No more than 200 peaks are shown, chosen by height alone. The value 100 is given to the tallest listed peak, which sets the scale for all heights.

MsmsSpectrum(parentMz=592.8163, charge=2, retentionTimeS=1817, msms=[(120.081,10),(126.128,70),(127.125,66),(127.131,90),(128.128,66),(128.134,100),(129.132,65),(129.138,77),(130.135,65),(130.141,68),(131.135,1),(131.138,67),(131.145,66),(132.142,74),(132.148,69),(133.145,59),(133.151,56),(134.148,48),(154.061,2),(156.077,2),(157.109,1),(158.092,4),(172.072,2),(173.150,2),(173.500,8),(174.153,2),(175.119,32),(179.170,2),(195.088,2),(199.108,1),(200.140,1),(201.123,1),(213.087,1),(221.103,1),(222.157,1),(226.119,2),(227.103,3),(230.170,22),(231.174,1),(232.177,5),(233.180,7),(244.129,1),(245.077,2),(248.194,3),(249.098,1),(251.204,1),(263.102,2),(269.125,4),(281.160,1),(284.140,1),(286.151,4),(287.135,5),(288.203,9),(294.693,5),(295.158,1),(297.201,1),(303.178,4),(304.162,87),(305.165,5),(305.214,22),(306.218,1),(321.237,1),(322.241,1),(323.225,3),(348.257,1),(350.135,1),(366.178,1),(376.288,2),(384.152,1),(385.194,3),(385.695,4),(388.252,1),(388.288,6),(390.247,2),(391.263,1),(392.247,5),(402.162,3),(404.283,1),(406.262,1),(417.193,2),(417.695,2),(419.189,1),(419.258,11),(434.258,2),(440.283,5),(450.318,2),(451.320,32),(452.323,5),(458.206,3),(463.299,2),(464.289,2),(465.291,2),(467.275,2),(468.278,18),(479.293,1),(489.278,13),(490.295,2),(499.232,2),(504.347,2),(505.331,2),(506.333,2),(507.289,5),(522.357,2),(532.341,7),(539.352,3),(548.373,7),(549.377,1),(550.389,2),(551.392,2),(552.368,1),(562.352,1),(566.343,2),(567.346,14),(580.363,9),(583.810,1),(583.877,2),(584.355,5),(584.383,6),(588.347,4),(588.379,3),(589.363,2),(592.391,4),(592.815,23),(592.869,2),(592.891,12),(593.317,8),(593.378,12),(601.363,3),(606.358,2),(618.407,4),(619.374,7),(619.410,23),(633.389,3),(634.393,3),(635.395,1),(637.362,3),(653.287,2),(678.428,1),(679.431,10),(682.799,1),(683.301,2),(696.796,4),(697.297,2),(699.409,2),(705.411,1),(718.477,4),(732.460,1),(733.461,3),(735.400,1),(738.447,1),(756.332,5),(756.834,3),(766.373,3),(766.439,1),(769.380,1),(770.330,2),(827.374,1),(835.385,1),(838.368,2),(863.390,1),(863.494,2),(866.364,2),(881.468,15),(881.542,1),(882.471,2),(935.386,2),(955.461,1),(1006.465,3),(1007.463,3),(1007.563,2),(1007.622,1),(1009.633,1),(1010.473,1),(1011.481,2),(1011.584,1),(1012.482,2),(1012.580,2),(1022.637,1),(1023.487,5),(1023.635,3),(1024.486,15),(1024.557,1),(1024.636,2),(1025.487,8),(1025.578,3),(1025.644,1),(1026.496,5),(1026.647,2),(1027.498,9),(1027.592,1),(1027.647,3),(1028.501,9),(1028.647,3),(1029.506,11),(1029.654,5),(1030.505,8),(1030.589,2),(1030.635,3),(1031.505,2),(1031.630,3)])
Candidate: [TMTpro]-NLSFDER - 0.95
Modifications: a TMTpro tag on the N-terminus | Formula: C45[13C]7H82N12[15N]2O17 | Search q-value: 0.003 | Source protein: Ubiquitin carboxyl-terminal hydrolase 25 (Usp25, A0A8I5ZPF8) | Position in protein: 903-909 | Organism: Rattus norvegicus | Precursor neutral mass: 1183.618 Da | Residues the ladder does not order: none
Peaks accounted for:
| m/z | ion |
|---|---|
| 120.081 | imm. F |
| 126.128 | tag reporter |
| 127.125 | tag reporter |
| 127.131 | tag reporter |
| 128.128 | tag reporter |
| 128.134 | tag reporter |
| 129.132 | tag reporter |
| 129.138 | tag reporter |
| 130.135 | tag reporter |
| 130.141 | tag reporter |
| 131.135 | tag reporter |
| 131.138 | tag reporter |
| 131.145 | tag reporter |
| 132.142 | tag reporter |
| 132.148 | tag reporter |
| 133.145 | tag reporter |
| 133.151 | tag reporter |
| 134.148 | tag reporter |
| 157.109 | y1-H2O |
| 158.092 | y1-NH3 |
| 175.119 | y1 |
| 286.151 | y2-H2O |
| 287.135 | y2-NH3 |
| 304.162 | y2 |
| 305.165 | y2 isotope |
| 305.214 | whole tag |
| 306.218 | whole tag isotope |
| 350.135 | internal-SFD |
| 391.263 | a1 |
| 402.162 | y3-NH3 |
| 419.189 | y3 |
| 419.258 | b1 |
| 504.347 | a2 |
| 532.341 | b2 |
| 583.810 | precursor-H2O++ |
| 592.815 | precursor++ |
| 593.317 | precursor++ isotope |
| 601.363 | b3-H2O |
| 619.374 | b3 |
| 653.287 | y5 |
| 738.447 | a4 |
| 766.373 | y6 |
| 766.439 | b4 |
| 881.468 | b5 |
| 882.471 | b5 isotope |

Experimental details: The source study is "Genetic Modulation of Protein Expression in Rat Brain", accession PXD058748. The sample under study is from Rattus norvegicus. The peptides result from digestion with trypsin. The instrument was Orbitrap Fusion, and the fragmentation method was HCD.